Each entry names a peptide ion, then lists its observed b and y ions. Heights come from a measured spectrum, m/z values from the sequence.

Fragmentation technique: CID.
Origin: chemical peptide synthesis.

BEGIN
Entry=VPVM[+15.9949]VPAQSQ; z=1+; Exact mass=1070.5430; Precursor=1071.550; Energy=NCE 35
mass/charge | Int. | label
:-: | :-: | :-:
443.232 | 0.300 | b4
530.257 | 1.000 | y5
542.301 | 0.610 | b5
629.325 | 0.160 | y6
639.353 | 0.030 | b6
710.391 | 0.150 | b7
776.361 | 0.120 | y7
838.449 | 0.150 | b8
875.429 | 0.020 | y8
925.481 | 0.510 | b9
972.482 | 0.120 | y9
END

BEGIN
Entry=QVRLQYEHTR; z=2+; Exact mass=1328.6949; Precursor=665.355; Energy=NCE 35
mass/charge | Int. | label
:-: | :-: | :-:
276.167 | 0.067 | y2
384.235 | 0.133 | b3
413.226 | 0.667 | y3
527.775 | 0.133 | b8^2
542.268 | 0.133 | y4
551.791 | 0.200 | y8^2
578.299 | 0.200 | b9^2
601.325 | 0.133 | y9^2
625.378 | 0.200 | b5
705.331 | 0.200 | y5
788.441 | 0.067 | b6
833.390 | 0.200 | y6
917.484 | 1.000 | b7
946.474 | 0.400 | y7
1054.543 | 0.133 | b8
1155.591 | 0.200 | b9
END

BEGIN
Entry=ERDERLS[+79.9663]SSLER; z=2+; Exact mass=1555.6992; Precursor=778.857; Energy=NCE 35
mass/charge | Int. | label
:-: | :-: | :-:
286.151 | 0.070 | b2
304.162 | 0.030 | y2
400.206 | 0.050 | b6^2
401.178 | 0.650 | b3
417.246 | 0.020 | y3
436.200 | 0.020 | y7^2
483.706 | 0.040 | b7^2
504.278 | 0.070 | y4
514.250 | 0.010 | y8^2
527.222 | 0.020 | b8^2
530.221 | 0.180 | b4
570.738 | 0.040 | b9^2
591.310 | 0.320 | y5
627.280 | 0.030 | b10^2
636.285 | 0.050 | y10^2
686.322 | 0.090 | b5
691.801 | 0.300 | b11^2
714.336 | 1.000 | y11^2
758.308 | 0.100 | y6
799.406 | 0.050 | b6
871.392 | 0.020 | y7
966.404 | 0.030 | b7
1027.493 | 0.190 | y8
1140.468 | 0.010 | b9
1156.536 | 0.340 | y9
1253.552 | 0.040 | b10
1271.563 | 0.090 | y10
1382.595 | 0.100 | b11
END

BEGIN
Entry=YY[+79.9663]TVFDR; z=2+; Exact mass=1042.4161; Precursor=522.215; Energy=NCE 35
mass/charge | Int. | label
:-: | :-: | :-:
175.119 | 0.110 | y1
290.146 | 0.140 | y2
407.100 | 0.620 | b2
437.214 | 0.440 | y3
508.148 | 0.220 | b3
536.283 | 0.200 | y4
607.216 | 0.100 | b4
637.330 | 1.000 | y5
754.285 | 0.020 | b5
869.312 | 0.070 | b6
880.360 | 0.170 | y6
END

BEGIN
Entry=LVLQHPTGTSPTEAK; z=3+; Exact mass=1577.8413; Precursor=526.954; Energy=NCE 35
mass/charge | Int. | label
:-: | :-: | :-:
213.160 | 0.070 | b2
395.235 | 0.030 | b7^2
494.751 | 0.030 | y10^2
563.280 | 0.030 | y11^2
627.310 | 0.040 | y12^2
681.357 | 0.010 | b13^2
683.852 | 1.000 | y13^2
733.373 | 0.060 | y7
END

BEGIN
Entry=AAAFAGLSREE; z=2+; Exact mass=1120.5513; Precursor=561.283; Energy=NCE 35
mass/charge | Int. | label
:-: | :-: | :-:
214.119 | 0.080 | b3
277.103 | 0.130 | y2
317.164 | 0.020 | y5^2
345.674 | 0.030 | y6^2
361.187 | 0.170 | b4
381.193 | 0.020 | y7^2
423.235 | 0.050 | b9^2
432.224 | 0.370 | b5
433.204 | 0.350 | y3
454.727 | 0.110 | y8^2
487.756 | 0.310 | b10^2
489.246 | 0.140 | b6
490.246 | 0.200 | y9^2
520.236 | 0.600 | y4
525.764 | 0.100 | y10^2
602.330 | 0.320 | b7
633.320 | 0.170 | y5
689.362 | 0.160 | b8
690.342 | 1.000 | y6
761.379 | 0.560 | y7
845.463 | 0.430 | b9
908.447 | 0.140 | y8
974.505 | 0.260 | b10
979.484 | 0.070 | y9
END

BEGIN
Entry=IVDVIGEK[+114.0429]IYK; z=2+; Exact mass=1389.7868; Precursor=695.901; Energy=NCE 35
mass/charge | Int. | label
:-: | :-: | :-:
213.160 | 0.040 | b2
310.176 | 0.090 | y2
328.187 | 0.280 | b3
423.260 | 0.070 | y3
427.255 | 0.270 | b4
482.777 | 0.060 | y7^2
484.774 | 0.020 | b8^2
532.311 | 0.030 | y8^2
540.339 | 0.150 | b5
541.316 | 0.030 | b9^2
589.824 | 0.320 | y9^2
597.361 | 0.030 | b6
639.359 | 0.120 | y10^2
665.398 | 0.120 | y4
726.403 | 0.050 | b7
794.441 | 0.130 | y5
851.462 | 1.000 | y6
964.546 | 0.480 | y7
968.541 | 0.040 | b8
1063.615 | 0.090 | y8
1081.625 | 0.090 | b9
1178.642 | 0.220 | y9
1244.688 | 0.120 | b10
END

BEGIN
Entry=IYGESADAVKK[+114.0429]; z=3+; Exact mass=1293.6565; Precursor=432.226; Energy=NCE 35
mass/charge | Int. | label
:-: | :-: | :-:
244.663 | 0.080 | y3^2
261.156 | 0.050 | y1
277.155 | 0.200 | b2
280.182 | 0.080 | y4^2
334.176 | 0.070 | b3
337.695 | 0.110 | y5^2
373.214 | 0.030 | y6^2
389.251 | 0.300 | y2
416.730 | 0.190 | y7^2
463.219 | 0.050 | b4
481.251 | 0.090 | y8^2
488.319 | 0.180 | y3
509.762 | 1.000 | y9^2
517.761 | 0.150 | b10^2
550.251 | 0.070 | b5
559.356 | 0.120 | y4
591.293 | 0.710 | y10^2
621.288 | 0.050 | b6
674.383 | 0.080 | y5
736.315 | 0.080 | b7
745.420 | 0.010 | y6
807.352 | 0.040 | b8
832.452 | 0.020 | y7
END

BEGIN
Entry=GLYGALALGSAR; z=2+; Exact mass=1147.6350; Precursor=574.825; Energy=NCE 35
mass/charge | Int. | label
:-: | :-: | :-:
175.119 | 0.040 | y1
246.156 | 0.100 | y2
287.669 | 0.010 | y6^2
333.188 | 0.360 | y3
334.176 | 0.070 | b3
390.210 | 1.000 | y4
391.198 | 0.190 | b4
462.235 | 0.230 | b5
489.772 | 0.360 | y10^2
503.294 | 0.450 | y5
546.314 | 0.160 | y11^2
646.356 | 0.360 | b7
687.415 | 0.260 | y7
758.452 | 0.080 | y8
759.440 | 0.860 | b8
815.473 | 0.180 | y9
816.461 | 0.400 | b9
903.493 | 0.100 | b10
974.531 | 0.040 | b11
978.537 | 0.050 | y10
END

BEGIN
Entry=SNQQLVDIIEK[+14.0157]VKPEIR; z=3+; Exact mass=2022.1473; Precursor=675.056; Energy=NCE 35
mass/charge | Int. | label
:-: | :-: | :-:
202.082 | 0.020 | b2
257.653 | 0.030 | y4^2
288.203 | 0.340 | y2
321.700 | 0.010 | y5^2
330.141 | 0.060 | b3
371.235 | 0.010 | y6^2
417.246 | 0.030 | y3
442.290 | 0.150 | y7^2
458.199 | 0.070 | b4
506.811 | 0.030 | y8^2
514.298 | 0.240 | y4
563.353 | 0.100 | y9^2
571.283 | 0.110 | b5
619.895 | 0.290 | y10^2
641.854 | 0.060 | b11^2
642.393 | 0.160 | y5
691.388 | 0.050 | b12^2
726.943 | 0.760 | y12^2
741.462 | 0.060 | y6
755.435 | 0.030 | b13^2
783.485 | 1.000 | y13^2
785.379 | 0.050 | b7
803.962 | 0.030 | b14^2
847.514 | 0.950 | y14^2
868.483 | 0.540 | b15^2
883.572 | 0.050 | y7
898.463 | 0.070 | b8
911.543 | 0.510 | y15^2
925.025 | 0.040 | b16^2
968.565 | 0.020 | y16^2
1011.547 | 0.020 | b9
1012.615 | 0.020 | y8
1140.589 | 0.020 | b10
1381.769 | 0.030 | b12
END

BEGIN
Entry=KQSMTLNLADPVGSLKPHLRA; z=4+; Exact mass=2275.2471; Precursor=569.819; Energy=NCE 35
mass/charge | Int. | label
:-: | :-: | :-:
344.193 | 0.010 | b3
345.186 | 0.010 | b6^2
392.240 | 0.410 | y11^3
402.208 | 0.050 | b7^2
430.582 | 0.140 | y12^3
454.261 | 0.060 | y13^3
458.750 | 0.150 | b8^2
461.285 | 0.030 | y8^2
475.233 | 0.040 | b4
489.796 | 0.120 | y9^2
491.956 | 0.100 | y14^3
494.268 | 0.100 | b9^2
496.299 | 0.020 | y4
529.970 | 0.210 | y15^3
539.330 | 0.040 | y10^2
551.782 | 0.200 | b10^2
561.975 | 0.100 | b16^3
576.281 | 0.050 | b5
587.856 | 0.370 | y11^2
593.352 | 0.030 | y5
600.308 | 0.010 | b11^2
601.348 | 0.030 | y17^3
645.370 | 0.800 | y12^2
649.842 | 0.020 | b12^2
674.038 | 0.020 | y19^3
678.353 | 0.020 | b13^2
680.888 | 1.000 | y13^2
689.365 | 0.130 | b6
716.725 | 0.050 | y20^3
721.447 | 0.010 | y6
729.740 | 0.010 | b20^3
737.430 | 0.230 | y14^2
794.452 | 0.230 | y15^2
803.408 | 0.130 | b7
842.459 | 0.020 | b16^2
916.492 | 0.030 | b8
987.529 | 0.020 | b9
1102.556 | 0.040 | b10
END